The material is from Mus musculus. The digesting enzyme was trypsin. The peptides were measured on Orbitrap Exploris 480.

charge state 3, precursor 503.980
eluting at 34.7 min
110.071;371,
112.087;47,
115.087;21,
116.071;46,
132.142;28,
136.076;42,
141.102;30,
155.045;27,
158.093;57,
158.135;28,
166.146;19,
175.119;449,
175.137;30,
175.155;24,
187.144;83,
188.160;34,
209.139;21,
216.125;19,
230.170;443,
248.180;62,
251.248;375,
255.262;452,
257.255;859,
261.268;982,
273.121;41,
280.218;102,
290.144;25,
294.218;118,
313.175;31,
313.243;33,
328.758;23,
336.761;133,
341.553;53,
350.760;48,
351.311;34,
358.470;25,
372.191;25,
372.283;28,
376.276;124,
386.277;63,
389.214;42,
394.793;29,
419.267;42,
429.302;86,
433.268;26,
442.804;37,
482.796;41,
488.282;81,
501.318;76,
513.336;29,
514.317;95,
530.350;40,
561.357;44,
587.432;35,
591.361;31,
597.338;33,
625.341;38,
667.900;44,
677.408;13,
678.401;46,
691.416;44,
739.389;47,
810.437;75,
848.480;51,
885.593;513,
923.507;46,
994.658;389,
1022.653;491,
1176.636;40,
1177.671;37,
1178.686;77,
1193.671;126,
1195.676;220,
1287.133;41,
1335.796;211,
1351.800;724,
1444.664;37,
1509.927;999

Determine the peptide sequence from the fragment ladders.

Precursor: m/z 503.980; charge: 3+; neutral mass: 1508.918 Da.

The y ladder begins at 19.018 (water plus a proton) and is read from the C-terminus:
y1 175.119: +156.101 = R
y2 290.144: +115.025 = D
y3 389.214: +99.070 = V
y4 488.282: +99.068 = V
y5 625.341: +137.059 = H
y6 739.389: +114.048 = N
y8 923.507: +184.118 = a mass that would fit A + L/I
The whole peptide (MH+) lies 586.42 above the last y ion, matching K(+229.16) with the terminal +229.16

The b ladder begins at 1.007 (a proton) and is read from the N-terminus:
b1 587.432: +586.425 = K(+229.16) with the terminal +229.16
b 885.593: +298.161 = an unresolved gap
b 1022.653: +137.060 = H

Reading, N- to C-terminus: [TMT6plex]-K[TMT6plex][184.118 Da]NHVVDR (unresolved stretches are given as masses).

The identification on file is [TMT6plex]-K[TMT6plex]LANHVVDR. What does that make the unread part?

184.118 Da is LA, whose residues add up to 184.121.
Calculated mass 1508.919 Da; observed 1508.918 Da.

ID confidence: 0.99
Matched peaks: prec at 1509.927 | b4 at 885.593 | b5 at 1022.653 | y1 at 175.119 | intact tag at 230.170 | a5 at 994.658 | immonium H at 110.071 | b1 2+ at 294.218 | y4 at 488.282 | b3 2+ at 386.277 | y1-NH3 at 158.093 | b2 2+ at 350.760 | y6 at 739.389 | immonium R-NH3 at 112.087 | y8 at 923.507 | b6 2+ at 561.357 | y3 at 389.214 | y2-NH3 at 273.121 | y5 at 625.341 | b1 at 587.432 | y5 2+ at 313.175 | y2 at 290.144 | y3-NH3 at 372.191